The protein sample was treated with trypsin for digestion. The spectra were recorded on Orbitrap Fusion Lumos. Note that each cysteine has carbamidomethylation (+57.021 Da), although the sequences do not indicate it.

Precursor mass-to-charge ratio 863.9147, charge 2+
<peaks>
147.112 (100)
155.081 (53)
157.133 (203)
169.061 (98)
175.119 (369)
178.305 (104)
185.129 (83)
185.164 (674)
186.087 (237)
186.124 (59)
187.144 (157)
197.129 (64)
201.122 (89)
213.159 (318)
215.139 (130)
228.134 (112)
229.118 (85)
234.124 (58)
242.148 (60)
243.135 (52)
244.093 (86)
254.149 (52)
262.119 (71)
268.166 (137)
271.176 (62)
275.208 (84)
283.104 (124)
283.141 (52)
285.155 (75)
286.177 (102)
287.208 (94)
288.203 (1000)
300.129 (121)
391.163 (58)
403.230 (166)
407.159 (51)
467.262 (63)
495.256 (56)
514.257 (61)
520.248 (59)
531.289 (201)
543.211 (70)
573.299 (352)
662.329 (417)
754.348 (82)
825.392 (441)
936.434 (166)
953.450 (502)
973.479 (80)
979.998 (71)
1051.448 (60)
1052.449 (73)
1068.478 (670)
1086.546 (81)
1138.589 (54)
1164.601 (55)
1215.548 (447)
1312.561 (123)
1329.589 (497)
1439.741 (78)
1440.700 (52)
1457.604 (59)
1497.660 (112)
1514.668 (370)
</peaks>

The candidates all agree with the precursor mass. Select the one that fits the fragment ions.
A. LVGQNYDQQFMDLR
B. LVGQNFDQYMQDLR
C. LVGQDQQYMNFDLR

Select B (LVGQNFDQYMQDLR).

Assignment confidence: 99%
Peak assignments: 175.12 y1, 288.20 y2, 403.23 y3, 531.29 y4, 662.33 y5, 825.39 y6, 953.45 y7, 1068.48 y8, 1215.55 y9, 1329.59 y10, 1514.67 y12, 213.16 b2, 271.18 y2-17, 514.26 y4-17, 1051.45 y8-17, 1312.56 y10-17, 495.26 b5-17, 185.16 a2, 186.09 internal-GQ, 201.12 internal-DL-28, 229.12 internal-DL, 234.12 internal-NF-28, 244.09 internal-DQ, 262.12 internal-NF, 285.16 internal-VGQ, 300.13 internal-GQN, 391.16 internal-FDQ, 407.16 internal-DQY, 1052.45 y8-17 M+1